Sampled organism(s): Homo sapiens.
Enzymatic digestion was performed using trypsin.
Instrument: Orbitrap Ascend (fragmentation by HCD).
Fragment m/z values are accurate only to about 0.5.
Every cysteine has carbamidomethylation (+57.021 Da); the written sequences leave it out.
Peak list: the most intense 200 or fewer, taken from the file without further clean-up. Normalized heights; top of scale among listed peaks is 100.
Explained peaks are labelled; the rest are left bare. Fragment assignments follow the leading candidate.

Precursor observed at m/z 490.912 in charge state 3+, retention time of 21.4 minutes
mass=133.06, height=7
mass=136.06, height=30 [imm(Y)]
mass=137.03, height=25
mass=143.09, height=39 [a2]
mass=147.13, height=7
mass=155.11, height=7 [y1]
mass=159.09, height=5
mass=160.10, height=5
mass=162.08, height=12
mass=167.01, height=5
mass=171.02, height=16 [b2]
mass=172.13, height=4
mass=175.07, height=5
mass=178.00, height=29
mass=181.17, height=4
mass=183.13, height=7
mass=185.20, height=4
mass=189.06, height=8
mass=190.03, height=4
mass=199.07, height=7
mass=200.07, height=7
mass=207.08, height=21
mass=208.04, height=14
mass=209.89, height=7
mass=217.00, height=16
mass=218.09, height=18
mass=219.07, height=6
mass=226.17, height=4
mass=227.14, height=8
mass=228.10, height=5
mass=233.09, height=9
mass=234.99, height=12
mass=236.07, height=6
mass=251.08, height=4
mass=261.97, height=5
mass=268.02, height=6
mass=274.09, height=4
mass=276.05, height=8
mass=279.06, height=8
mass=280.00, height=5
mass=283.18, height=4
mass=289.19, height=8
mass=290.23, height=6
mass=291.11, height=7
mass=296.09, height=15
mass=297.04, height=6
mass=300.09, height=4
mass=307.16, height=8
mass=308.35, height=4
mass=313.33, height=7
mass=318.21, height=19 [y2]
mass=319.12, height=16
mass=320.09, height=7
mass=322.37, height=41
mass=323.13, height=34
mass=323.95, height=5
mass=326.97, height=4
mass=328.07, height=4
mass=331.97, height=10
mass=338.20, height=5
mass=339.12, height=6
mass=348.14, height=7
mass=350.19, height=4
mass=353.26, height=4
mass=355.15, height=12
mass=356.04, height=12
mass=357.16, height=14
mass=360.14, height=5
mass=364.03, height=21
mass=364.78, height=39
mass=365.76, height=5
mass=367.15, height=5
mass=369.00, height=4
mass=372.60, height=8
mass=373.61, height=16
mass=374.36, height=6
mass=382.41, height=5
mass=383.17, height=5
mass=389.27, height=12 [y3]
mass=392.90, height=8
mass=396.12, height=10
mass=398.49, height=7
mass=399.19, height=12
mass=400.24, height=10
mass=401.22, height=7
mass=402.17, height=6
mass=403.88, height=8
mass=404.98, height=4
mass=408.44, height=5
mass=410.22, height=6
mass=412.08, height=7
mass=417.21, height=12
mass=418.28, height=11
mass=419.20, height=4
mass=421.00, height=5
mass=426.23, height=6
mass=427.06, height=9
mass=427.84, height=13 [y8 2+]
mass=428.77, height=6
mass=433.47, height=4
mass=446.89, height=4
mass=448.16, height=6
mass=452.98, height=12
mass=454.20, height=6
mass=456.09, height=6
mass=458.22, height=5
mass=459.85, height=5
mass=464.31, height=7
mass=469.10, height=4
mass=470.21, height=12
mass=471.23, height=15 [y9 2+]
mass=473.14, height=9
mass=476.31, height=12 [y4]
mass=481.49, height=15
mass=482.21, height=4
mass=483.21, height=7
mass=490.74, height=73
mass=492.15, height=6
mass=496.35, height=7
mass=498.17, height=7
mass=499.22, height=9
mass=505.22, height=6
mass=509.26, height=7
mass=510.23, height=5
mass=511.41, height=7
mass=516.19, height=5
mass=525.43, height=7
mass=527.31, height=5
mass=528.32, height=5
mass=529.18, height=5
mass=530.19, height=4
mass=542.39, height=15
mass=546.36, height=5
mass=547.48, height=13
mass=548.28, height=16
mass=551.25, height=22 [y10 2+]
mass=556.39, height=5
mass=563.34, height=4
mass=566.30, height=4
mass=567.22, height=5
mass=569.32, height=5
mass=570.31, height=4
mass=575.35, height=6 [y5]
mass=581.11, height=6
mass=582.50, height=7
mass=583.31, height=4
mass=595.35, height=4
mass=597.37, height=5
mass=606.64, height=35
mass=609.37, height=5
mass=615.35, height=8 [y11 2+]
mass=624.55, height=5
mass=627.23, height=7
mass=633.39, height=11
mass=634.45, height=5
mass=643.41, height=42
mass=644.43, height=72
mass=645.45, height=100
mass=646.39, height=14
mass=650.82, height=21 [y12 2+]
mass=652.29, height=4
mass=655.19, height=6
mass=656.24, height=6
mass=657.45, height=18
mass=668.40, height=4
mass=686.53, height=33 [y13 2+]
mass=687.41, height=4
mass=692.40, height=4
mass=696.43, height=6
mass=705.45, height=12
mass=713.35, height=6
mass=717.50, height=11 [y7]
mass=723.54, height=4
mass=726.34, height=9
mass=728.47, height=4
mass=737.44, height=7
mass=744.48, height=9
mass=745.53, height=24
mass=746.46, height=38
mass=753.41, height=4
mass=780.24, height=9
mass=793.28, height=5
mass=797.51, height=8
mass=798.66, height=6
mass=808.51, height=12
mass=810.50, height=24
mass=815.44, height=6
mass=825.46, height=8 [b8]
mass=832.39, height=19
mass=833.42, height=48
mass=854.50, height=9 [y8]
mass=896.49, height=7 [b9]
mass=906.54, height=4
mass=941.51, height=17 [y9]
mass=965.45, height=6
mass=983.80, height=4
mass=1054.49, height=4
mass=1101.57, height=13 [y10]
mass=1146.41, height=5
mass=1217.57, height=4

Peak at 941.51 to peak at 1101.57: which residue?
That is a gap of 160.06, so it matches cysteine (C) with carbamidomethylation (residue mass 160.03).

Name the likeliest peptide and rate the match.
VAAQCSHAAVSAYK[Label:13C(6)15N(2)]
Estimated confidence: 99%

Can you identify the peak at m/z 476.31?
mz=476.31; ion=y4; description=the last 4 residues (SAYK), charge 1+